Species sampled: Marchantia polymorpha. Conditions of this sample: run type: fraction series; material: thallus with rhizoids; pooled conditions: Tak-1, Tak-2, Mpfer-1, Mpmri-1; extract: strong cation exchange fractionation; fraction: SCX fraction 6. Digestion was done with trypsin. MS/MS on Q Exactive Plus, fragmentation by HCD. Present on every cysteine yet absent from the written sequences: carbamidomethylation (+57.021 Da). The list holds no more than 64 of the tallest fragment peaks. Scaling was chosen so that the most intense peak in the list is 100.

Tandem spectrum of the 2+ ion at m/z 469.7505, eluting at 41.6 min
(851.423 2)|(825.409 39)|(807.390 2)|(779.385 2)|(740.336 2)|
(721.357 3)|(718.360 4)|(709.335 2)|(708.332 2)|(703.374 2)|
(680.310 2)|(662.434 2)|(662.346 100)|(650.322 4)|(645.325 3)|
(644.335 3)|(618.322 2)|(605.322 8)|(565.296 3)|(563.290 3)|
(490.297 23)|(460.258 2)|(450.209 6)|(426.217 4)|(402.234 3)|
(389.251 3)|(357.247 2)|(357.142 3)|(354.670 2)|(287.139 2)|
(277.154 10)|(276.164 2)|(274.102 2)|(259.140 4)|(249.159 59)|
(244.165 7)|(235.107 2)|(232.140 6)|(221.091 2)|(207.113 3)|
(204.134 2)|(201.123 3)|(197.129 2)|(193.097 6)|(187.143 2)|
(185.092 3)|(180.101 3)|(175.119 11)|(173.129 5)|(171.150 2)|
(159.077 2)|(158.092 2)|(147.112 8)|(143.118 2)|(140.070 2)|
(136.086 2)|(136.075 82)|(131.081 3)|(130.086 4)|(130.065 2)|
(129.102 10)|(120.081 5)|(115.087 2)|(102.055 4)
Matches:
- LYGDTLTR - 0.99
Mods: none
Monoisotopic mass: 937.4869 Da
Intensity explained: 72%
Bonds covered: 7 of 7
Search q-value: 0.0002
Protein: Uncharacterized protein (AXG93_939s1130, A0A176VP60)
Protein positions: 124-131
Protein's organism: Marchantia polymorpha
Residues whose order the peaks leave open: none
Explained peaks: 175.12 -> y1; 276.16 -> y2; 389.25 -> y3; 490.30 -> y4; 605.32 -> y5; 662.35 -> y6; 825.41 -> y7; 277.15 -> b2; 158.09 -> y1-NH3; 644.34 -> y6-H2O; 807.39 -> y7-H2O; 259.14 -> b2-H2O; 645.33 -> b6-H2O; 249.16 -> a2; 193.10 -> YG-CO internal; 221.09 -> YG internal; 274.10 -> GDT internal; 136.08 -> immonium Y